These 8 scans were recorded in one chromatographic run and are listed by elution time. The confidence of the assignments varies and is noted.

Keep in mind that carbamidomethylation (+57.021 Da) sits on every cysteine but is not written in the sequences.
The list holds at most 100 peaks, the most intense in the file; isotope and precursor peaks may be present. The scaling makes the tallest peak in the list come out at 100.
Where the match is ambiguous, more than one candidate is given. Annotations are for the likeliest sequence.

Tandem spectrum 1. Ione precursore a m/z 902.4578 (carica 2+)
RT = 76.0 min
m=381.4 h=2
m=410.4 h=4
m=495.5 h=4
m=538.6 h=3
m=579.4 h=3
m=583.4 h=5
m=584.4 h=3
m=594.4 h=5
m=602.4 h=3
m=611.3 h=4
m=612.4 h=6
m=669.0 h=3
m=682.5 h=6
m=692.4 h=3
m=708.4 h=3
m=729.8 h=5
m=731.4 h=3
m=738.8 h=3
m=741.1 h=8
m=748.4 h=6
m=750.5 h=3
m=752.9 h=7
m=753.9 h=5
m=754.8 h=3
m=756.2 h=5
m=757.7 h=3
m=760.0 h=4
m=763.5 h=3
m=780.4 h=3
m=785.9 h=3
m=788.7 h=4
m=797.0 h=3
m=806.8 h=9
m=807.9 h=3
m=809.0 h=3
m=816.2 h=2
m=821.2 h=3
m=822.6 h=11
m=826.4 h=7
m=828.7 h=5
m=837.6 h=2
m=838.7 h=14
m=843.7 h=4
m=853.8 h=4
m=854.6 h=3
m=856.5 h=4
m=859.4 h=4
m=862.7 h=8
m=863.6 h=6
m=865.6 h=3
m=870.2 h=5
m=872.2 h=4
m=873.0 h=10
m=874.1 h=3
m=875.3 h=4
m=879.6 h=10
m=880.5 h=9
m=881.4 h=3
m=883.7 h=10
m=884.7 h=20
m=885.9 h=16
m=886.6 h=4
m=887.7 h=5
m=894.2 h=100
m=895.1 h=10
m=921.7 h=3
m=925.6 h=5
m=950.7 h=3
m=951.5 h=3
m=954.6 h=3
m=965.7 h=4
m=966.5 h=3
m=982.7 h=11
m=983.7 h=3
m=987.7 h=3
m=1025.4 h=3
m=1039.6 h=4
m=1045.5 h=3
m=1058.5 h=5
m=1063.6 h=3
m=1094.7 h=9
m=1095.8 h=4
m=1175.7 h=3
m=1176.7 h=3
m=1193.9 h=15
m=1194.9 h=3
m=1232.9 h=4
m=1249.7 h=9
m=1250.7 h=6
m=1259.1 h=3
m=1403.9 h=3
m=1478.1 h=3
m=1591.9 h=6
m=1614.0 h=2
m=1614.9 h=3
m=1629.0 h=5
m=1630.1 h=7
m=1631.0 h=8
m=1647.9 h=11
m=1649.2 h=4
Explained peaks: 612.4 (y6); 822.6 (y8); 879.6 (y9); 950.7 (y10); 1094.7 (y12); 1193.9 (y13); 1647.9 (y18); 611.3 (b6); 925.6 (b10); 982.7 (b11); 1249.7 (b14); 692.4 (b7-H2O); 750.5 (b8-NH3); 837.6 (b9-NH3); 583.4 (a6); 682.5 (a7); 983.7 (b11 13C); 1095.8 (y12 13C); 1194.9 (y13 13C); 1250.7 (b14 13C)
Matches:
1. RGPNGEVGSAGPP(+15.99)GPP(+15.99)GLR | 65%
Neutral mass: 1802.901 Da

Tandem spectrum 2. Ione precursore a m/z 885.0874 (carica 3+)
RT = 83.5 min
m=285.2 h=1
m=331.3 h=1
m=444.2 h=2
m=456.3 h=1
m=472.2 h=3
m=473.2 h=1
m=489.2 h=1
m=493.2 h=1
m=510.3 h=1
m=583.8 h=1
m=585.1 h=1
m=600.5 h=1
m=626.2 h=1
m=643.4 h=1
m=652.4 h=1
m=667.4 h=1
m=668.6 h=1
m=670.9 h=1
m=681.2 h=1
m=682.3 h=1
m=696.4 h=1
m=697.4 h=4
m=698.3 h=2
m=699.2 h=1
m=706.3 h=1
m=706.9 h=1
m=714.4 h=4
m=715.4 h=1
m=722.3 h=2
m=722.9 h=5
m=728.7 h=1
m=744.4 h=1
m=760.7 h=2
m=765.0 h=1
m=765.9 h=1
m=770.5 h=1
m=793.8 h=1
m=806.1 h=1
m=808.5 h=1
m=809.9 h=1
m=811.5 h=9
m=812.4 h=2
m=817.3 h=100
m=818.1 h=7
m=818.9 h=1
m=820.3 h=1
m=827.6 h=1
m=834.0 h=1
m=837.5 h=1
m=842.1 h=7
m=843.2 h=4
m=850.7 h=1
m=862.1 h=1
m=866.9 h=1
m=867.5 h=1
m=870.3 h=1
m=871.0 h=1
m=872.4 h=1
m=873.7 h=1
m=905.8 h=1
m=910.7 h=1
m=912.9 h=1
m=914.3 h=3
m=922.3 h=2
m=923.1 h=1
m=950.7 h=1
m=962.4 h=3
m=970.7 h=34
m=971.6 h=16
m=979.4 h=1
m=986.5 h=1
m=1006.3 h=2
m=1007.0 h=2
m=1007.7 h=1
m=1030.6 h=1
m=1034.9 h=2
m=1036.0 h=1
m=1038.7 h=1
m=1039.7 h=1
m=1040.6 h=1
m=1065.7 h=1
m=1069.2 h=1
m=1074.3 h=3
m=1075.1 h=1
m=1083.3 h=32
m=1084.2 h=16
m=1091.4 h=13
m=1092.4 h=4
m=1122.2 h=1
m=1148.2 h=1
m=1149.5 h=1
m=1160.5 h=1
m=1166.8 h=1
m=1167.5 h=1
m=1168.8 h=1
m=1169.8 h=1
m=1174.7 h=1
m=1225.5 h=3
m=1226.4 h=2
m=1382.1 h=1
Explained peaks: 811.5 (y9); 842.1 (y19(2+)); 914.3 (y21(2+)); 970.7 (y22(2+)); 1083.3 (y25(2+)); 1225.5 (y28(2+)); 817.3 (y28(3+)); 714.4 (b8); 922.3 (b21(2+)); 1074.3 (y25-H2O(2+)); 697.4 (b8-NH3); 698.3 (b8-NH3 13C); 715.4 (b8 13C); 812.4 (y9 13C)
Matches:
1. GFP(+15.99)GNPGAP(+15.99)GSPGPAGHQGAVGSP(+15.99)GPAGPR | 30%
Neutral mass: 2652.240 Da

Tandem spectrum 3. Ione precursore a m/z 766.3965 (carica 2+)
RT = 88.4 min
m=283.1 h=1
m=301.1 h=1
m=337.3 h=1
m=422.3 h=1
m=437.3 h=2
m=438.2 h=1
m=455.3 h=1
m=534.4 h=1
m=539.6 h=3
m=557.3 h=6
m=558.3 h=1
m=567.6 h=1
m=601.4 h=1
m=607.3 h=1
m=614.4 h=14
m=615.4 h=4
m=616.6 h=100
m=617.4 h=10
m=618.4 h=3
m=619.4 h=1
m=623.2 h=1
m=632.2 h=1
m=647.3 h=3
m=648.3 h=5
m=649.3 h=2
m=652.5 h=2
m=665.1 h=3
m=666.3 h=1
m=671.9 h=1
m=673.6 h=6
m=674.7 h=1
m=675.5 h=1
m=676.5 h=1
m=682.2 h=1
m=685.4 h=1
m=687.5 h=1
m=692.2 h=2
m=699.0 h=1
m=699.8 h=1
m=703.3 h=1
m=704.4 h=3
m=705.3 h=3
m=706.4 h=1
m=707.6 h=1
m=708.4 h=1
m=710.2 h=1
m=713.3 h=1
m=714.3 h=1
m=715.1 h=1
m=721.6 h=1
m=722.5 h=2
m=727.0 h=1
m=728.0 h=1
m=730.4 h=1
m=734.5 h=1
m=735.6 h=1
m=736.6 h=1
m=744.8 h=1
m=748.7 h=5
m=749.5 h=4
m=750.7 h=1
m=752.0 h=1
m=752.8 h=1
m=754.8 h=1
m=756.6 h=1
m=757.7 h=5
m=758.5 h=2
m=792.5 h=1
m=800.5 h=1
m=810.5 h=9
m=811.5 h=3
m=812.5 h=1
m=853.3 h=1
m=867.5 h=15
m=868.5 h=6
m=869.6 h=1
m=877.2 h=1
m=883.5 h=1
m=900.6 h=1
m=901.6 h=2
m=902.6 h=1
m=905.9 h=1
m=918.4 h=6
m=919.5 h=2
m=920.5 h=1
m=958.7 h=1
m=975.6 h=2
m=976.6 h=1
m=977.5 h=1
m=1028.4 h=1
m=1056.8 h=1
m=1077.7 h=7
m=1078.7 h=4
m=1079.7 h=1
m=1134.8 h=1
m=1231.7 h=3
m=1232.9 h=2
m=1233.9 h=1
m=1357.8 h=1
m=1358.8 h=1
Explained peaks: 557.3 (y5); 614.4 (y6); 810.5 (y8); 867.5 (y9); 1077.7 (y11); 539.6 (y11(2+)); 1231.7 (y13); 616.6 (y13(2+)); 673.6 (y14(2+)); 918.4 (b10); 975.6 (b11); 647.3 (b7-H2O); 648.3 (b7-NH3); 704.4 (b8-H2O); 757.7 (p-H2O(2+)); 558.3 (y5 13C); 615.4 (y6 13C); 649.3 (b7-NH3 13C); 811.5 (y8 13C); 868.5 (y9 13C); 919.5 (b10 13C); 976.6 (b11 13C); 1078.7 (y11 13C)
Matches:
1. EGNPGPLGPVGP(+15.99)P(+15.99)GVR | 70%
Neutral mass: 1530.778 Da

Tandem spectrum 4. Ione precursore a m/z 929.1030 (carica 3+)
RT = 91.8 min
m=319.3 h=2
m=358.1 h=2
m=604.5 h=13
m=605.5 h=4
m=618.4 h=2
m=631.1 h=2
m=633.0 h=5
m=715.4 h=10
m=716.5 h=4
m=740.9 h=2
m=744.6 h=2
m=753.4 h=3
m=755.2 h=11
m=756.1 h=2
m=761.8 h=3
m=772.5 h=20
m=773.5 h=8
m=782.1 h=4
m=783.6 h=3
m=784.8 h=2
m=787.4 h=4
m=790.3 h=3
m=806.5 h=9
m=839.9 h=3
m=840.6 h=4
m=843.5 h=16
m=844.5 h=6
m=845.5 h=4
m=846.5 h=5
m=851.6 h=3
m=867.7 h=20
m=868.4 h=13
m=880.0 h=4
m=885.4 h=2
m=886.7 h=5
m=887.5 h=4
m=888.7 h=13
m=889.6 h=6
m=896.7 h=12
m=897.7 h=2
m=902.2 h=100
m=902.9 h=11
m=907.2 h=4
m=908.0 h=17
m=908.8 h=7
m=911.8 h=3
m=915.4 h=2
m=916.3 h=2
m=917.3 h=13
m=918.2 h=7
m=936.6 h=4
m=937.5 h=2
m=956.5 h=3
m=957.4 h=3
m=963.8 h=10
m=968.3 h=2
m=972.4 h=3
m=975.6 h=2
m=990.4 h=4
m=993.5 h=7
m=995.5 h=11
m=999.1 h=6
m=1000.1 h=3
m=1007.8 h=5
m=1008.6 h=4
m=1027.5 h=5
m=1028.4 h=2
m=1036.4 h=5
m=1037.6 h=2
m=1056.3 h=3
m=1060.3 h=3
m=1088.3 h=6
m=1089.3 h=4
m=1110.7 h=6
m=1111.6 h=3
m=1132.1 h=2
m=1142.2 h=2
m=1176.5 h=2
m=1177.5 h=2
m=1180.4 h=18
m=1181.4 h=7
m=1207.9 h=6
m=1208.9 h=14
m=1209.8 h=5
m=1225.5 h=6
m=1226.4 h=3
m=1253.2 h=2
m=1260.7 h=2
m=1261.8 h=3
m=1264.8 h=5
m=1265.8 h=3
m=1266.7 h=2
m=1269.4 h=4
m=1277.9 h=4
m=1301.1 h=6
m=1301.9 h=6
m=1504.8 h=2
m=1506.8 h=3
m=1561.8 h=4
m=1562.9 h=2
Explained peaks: 319.3 (y3); 618.4 (y6); 715.4 (y7); 772.5 (y8); 843.5 (y9); 956.5 (y10); 1110.7 (y12); 604.5 (y13(2+)); 1264.8 (y14); 755.2 (y16(2+)); 783.6 (y17(2+)); 839.9 (y18(2+)); 888.7 (y19(2+)); 917.3 (y20(2+)); 1088.3 (y23(2+)); 1180.4 (y25(2+)); 1208.9 (y26(2+)); 806.5 (y26(3+)); 867.7 (y28(3+)); 1007.8 (b22(2+)); 908.0 (y20-H2O(2+)); 993.5 (b11-NH3); 1260.7 (b14-NH3); 716.5 (y7 13C); 773.5 (y8 13C); 844.5 (y9 13C); 1111.6 (y12 13C); 1265.8 (y14 13C)
Matches:
1. QGPSGPSGERGPP(+15.99)GP(+15.99)MGPPGLAGPP(+15.99)GESGR | 40%
2. QGPSGPSGERGPP(+15.99)GPM(+15.99)GPPGLAGPP(+15.99)GESGR | 25%
These differ only in where the modification sits.
Neutral mass: 2784.287 Da

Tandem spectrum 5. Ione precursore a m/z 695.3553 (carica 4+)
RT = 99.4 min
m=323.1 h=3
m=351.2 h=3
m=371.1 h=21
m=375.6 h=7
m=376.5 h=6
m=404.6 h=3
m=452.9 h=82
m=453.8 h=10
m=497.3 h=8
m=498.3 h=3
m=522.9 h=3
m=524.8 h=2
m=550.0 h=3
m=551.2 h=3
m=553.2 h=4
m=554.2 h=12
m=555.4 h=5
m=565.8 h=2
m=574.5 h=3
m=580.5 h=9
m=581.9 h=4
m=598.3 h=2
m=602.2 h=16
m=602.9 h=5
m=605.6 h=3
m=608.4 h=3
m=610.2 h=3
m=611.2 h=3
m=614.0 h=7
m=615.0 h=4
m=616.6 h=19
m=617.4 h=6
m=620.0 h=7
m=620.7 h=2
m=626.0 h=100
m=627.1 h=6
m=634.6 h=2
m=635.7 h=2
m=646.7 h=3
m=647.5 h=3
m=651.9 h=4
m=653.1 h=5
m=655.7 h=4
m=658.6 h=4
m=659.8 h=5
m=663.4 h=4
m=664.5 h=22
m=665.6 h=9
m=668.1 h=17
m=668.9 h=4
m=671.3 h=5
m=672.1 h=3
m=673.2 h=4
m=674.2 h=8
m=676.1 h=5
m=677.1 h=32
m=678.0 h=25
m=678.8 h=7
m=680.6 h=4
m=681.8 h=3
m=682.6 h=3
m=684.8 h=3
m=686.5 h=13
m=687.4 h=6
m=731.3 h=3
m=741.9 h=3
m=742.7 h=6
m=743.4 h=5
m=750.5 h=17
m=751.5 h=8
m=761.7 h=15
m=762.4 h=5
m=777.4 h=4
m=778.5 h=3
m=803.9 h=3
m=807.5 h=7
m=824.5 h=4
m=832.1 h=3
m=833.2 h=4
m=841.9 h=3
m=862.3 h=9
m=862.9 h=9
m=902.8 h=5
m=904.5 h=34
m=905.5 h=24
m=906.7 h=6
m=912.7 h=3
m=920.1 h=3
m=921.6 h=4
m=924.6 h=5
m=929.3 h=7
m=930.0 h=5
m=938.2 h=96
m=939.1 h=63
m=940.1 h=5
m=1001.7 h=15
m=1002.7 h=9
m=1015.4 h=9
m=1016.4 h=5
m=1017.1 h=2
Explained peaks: 497.3 (y5); 554.2 (y6); 750.5 (y8); 807.5 (y9); 904.5 (y10); 452.9 (y10(2+)); 1001.7 (y22(2+)); 668.1 (y22(3+)); 862.3 (y28(3+)); 664.5 (b7); 777.4 (b8); 602.2 (b19(3+)); 938.2 (b20(2+)); 626.0 (b20(3+)); 677.1 (b22(3+)); 761.7 (b25(3+) or y25-H2O(3+)); 1015.4 (b22(2+) or y12-NH3); 498.3 (y5 13C); 555.4 (y6 13C); 665.6 (b7 13C); 751.5 (y8 13C); 905.5 (y10 13C)
Matches:
1. GHNGLQGLPGLAGHHGDQGAPGPVGPAGPR | 99%
Elemental formula: C119H184N42O36
Error: +2.2 ppm
Explained intensity: 54%
Protein: Alpha2 chain of type I collagen (COL1A2, A0A1S7J1Y9)
Neutral mass: 2777.392 Da

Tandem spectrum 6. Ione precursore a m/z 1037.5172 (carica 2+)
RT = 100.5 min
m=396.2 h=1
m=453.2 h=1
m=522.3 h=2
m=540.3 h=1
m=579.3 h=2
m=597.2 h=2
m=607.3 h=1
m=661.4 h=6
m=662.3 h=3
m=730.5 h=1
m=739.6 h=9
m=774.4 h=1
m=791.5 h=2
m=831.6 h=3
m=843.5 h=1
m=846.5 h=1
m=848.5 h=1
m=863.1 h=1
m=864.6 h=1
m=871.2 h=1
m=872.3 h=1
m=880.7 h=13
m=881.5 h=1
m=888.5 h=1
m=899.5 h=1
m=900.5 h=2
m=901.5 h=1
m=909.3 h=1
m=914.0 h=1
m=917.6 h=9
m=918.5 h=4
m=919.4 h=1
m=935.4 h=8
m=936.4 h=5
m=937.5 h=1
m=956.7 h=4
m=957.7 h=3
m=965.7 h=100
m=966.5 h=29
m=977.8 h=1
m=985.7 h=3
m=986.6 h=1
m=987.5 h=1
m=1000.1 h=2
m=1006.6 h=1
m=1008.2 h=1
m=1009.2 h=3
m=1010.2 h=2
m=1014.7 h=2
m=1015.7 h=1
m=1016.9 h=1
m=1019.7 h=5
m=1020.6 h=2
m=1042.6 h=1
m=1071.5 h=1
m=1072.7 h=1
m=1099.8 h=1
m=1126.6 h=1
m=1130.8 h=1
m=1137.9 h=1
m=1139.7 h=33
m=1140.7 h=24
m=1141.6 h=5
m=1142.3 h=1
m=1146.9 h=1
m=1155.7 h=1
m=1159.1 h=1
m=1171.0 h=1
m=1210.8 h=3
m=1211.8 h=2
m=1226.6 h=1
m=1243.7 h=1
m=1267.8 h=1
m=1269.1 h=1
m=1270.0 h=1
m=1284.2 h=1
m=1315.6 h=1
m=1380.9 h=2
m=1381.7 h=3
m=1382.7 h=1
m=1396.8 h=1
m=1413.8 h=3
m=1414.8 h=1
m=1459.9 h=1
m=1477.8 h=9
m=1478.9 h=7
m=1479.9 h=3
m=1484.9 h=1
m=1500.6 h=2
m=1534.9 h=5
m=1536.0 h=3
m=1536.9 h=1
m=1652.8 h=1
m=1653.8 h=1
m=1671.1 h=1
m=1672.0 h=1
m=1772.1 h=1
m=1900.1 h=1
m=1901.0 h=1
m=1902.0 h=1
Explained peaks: 661.4 (y7); 831.6 (y9); 985.7 (y11); 1139.7 (y13); 1210.8 (y14); 1380.9 (y16); 1477.8 (y17); 739.6 (y17(2+)); 1534.9 (y18); 880.7 (y20(2+)); 965.7 (y22(2+)); 1009.2 (y23(2+)); 935.4 (b11); 1413.8 (b17); 956.7 (y22-H2O(2+)); 579.3 (b7-H2O); 917.6 (b11-H2O); 662.3 (y7 13C); 936.4 (b11 13C); 986.6 (y11 13C); 1140.7 (y13 13C); 1211.8 (y14 13C); 1414.8 (b17 13C); 1478.9 (y17 13C); 1536.0 (y18 13C)
Matches:
1. GSP(+15.99)GPQGPP(+15.99)GAPGPGGISGITGAR | 70%
Neutral mass: 2073.020 Da

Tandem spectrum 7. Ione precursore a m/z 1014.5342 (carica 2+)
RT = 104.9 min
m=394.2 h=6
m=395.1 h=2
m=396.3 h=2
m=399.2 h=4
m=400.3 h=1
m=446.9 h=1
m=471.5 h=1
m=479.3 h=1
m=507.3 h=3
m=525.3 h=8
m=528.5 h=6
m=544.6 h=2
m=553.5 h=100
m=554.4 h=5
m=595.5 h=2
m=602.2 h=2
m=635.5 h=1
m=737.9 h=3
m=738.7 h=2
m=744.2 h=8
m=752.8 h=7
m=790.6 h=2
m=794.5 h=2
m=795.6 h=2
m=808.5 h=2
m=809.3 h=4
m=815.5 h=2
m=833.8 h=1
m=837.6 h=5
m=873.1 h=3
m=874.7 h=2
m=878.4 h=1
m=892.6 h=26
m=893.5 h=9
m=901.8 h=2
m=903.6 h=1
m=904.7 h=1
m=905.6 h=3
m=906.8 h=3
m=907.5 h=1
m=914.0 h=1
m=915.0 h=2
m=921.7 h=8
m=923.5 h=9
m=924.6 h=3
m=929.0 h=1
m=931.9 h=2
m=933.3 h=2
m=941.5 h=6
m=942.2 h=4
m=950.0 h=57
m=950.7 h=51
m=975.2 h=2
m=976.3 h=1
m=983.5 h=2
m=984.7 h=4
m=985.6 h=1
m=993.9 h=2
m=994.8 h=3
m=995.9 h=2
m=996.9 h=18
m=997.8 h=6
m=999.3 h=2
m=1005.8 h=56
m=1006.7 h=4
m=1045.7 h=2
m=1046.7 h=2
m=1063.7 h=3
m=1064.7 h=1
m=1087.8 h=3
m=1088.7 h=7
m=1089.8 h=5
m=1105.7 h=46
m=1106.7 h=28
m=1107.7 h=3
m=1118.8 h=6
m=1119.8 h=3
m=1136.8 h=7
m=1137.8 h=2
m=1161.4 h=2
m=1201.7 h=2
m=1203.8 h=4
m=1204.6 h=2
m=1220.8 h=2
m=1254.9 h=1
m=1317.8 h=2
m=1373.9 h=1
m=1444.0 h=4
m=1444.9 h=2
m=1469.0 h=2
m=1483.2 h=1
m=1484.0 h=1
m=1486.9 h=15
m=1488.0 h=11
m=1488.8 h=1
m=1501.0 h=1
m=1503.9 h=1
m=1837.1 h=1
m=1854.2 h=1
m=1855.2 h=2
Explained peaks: 795.6 (y9); 892.6 (y10); 1105.7 (y12); 553.5 (y12(2+)); 837.6 (y18(2+)); 873.1 (y19(2+)); 921.7 (y20(2+)); 950.0 (y21(2+)); 525.3 (b6); 923.5 (b10); 1136.8 (b12); 1088.7 (y12-NH3); 1486.9 (y16-NH3); 394.2 (b5-H2O); 507.3 (b6-H2O); 905.6 (b10-H2O); 1118.8 (b12-H2O); 1005.8 (p-H2O(2+)); 395.1 (b5-H2O 13C); 893.5 (y10 13C); 924.6 (b10 13C); 1089.8 (y12-NH3 13C); 1106.7 (y12 13C); 1119.8 (b12-H2O 13C); 1137.8 (b12 13C); 1488.0 (y16-NH3 13C)
Matches:
1. EGPAGLP(+15.99)GIDGRPGPIGPAGAR | 75%
Neutral mass: 2027.054 Da

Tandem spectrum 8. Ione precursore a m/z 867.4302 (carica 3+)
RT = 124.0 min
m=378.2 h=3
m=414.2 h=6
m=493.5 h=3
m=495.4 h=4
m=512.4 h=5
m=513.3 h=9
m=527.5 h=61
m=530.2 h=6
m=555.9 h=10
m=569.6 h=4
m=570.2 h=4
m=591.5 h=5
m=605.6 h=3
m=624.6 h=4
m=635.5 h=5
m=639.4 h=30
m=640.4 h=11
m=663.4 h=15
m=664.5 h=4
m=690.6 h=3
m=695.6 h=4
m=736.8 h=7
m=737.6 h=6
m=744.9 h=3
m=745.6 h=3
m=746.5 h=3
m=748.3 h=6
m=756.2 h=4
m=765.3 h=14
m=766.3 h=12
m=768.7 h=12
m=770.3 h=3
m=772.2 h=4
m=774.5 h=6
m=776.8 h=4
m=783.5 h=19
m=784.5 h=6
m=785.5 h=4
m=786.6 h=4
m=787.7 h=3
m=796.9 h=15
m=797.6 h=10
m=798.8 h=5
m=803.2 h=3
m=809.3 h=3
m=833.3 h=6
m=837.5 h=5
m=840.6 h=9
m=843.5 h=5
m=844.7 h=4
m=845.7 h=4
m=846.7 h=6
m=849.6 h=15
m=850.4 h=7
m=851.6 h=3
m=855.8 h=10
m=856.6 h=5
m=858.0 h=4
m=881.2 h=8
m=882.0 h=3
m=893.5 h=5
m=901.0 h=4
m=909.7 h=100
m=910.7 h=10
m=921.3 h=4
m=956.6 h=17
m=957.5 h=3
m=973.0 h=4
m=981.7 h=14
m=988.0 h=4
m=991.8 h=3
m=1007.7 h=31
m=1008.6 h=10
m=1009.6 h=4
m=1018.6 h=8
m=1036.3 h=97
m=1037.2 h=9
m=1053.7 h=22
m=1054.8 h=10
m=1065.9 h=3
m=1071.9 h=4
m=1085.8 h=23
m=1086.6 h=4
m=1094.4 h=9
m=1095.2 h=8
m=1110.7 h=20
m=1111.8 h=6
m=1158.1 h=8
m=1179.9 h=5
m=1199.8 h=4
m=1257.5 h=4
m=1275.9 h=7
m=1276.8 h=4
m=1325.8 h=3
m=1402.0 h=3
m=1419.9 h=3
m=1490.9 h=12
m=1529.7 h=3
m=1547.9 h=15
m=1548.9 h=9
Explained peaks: 639.4 (y7); 843.5 (y9); 956.6 (y10); 1053.7 (y11); 527.5 (y11(2+)); 1110.7 (y12); 555.9 (y12(2+)); 591.5 (y13(2+)); 1325.8 (y15); 663.4 (y15(2+)); 768.7 (y17(2+)); 796.9 (y18(2+)); 881.2 (y20(2+)); 909.7 (y21(2+)); 1007.7 (y23(2+)); 1036.3 (y24(2+)); 1085.8 (y25(2+)); 783.5 (b9); 840.6 (b10); 1275.9 (b15); 1419.9 (b17); 1490.9 (b18); 1547.9 (b19); 774.5 (b19(2+)); 981.7 (b23(2+)); 1094.4 (b26(2+)); 513.3 (b6-NH3); 640.4 (y7 13C); 784.5 (b9 13C); 957.5 (y10 13C); 1054.8 (y11 13C); 1111.8 (y12 13C); 1276.8 (b15 13C); 1548.9 (b19 13C)
Matches:
1. GNDGSVGPVGPAGPIGSAGPP(+15.99)GFPGAP(+15.99)GPK | 65%
2. GNDGSVGPVGPAGPIGSAGPP(+15.99)GFP(+15.99)GAPGPK | 5%
These differ only in where the modification sits.
Neutral mass: 2599.269 Da

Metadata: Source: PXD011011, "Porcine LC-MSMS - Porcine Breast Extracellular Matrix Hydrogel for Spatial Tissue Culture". Biological source: Sus scrofa domesticus. Breast fatty tissue homogenised, defatted, decellularised with Triton X-100 or CHAPSO plus lipase, lyophilised; ECM proteins extracted with NaCl and urea/thiourea gradient, pooled, dialysed; LC-MS/MS on LTQ Orbitrap Elite. Sample details: material: decellularized breast fatty tissue extracellular matrix. Digest: trypsin. The measurements were made on LTQ Orbitrap Elite. Fragments were measured at unit resolution, so match them within 0.5 m/z.